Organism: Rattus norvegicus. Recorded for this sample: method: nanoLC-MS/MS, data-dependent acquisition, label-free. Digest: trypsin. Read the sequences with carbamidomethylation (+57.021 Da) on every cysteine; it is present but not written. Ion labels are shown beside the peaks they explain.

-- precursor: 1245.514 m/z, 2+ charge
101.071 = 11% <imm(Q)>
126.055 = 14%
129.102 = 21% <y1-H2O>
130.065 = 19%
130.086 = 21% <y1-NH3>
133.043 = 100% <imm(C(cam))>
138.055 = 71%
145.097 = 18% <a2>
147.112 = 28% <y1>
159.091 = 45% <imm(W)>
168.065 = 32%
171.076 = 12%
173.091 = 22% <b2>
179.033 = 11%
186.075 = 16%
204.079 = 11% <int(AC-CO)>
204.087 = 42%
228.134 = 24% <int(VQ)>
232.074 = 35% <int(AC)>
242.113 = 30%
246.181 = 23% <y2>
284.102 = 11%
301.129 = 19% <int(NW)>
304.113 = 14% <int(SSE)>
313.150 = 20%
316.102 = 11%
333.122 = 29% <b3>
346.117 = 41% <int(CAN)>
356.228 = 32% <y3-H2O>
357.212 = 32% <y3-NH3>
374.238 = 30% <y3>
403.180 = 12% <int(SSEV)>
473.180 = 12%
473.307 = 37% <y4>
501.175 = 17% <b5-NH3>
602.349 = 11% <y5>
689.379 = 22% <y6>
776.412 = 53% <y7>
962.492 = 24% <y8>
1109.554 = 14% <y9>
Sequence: TACANWNENCCFWSSEVQVK
Match confidence: almost certain
Other candidates: nothing close
Modifications: only the fixed ones
Calculated mass: 2489.0199 Da
Bonds covered: 11 of 19
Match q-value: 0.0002
Observed mass: 2489.013 Da